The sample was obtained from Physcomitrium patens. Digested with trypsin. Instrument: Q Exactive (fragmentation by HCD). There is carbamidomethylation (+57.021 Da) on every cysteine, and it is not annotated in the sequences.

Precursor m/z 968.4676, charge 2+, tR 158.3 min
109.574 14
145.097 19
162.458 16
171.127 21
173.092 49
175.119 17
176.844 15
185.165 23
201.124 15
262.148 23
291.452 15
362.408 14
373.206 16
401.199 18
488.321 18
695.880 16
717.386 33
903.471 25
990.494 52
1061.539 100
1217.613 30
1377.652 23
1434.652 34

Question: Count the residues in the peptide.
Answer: 19 residues in total.

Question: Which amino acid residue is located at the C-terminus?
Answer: Residue: arginine (R).

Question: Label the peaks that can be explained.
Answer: 175.119: y1; 262.148: y2; 488.321: y4; 717.386: y7; 903.471: y8; 990.494: y9; 1061.539: y10; 1217.613: y12; 1377.652: y13; 1434.652: y14; 173.092: b2; 401.199: b4; 145.097: a2; 373.206: a4; 201.124: internal-LS

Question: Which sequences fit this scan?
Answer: TALDTGCGVASWGGDLLSR
Confidence: 99%